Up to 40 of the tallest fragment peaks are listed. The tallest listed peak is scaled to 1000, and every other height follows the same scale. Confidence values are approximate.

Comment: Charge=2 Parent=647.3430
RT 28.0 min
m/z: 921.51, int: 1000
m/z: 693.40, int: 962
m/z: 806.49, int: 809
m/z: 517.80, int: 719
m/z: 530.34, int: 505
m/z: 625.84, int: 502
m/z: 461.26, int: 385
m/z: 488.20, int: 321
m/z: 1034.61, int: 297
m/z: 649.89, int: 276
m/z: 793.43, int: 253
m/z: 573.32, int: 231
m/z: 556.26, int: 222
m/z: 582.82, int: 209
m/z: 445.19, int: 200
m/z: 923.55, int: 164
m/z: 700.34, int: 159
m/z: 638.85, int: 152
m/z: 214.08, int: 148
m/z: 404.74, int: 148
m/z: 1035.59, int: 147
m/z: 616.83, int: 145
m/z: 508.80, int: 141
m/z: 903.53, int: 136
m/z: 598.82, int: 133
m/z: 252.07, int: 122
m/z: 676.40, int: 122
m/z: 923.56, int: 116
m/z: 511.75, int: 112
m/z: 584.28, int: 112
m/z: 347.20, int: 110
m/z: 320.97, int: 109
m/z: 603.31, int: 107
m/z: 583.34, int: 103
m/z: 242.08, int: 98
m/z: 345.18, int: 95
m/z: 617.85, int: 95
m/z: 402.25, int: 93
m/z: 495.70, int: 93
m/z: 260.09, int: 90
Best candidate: (+43.01)-SEIDLYNIRK
Probability: 0.85
Elemental formula: C56H92N16O19; Error: -0.8 ppm; Matched intensity: 58%; Backbone bonds with an ion: 5 of 9
Fragment annotation: b2-H2O 242.08, b2 260.09, a3 345.18, y5^2+ 347.20, y7^2+ 461.26, b4 488.20, y8-H2O^2+ 508.80, y8^2+ 517.80, y4 530.34, y9-H2O^2+ 573.32, y5 693.40, y6 806.49, y7 921.51, y8 1034.61

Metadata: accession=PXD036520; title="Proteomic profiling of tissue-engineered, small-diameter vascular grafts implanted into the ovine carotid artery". The sample analysed here came from Ovis aries. The digest was prepared with trypsin. The instrument used was timsTOF Pro.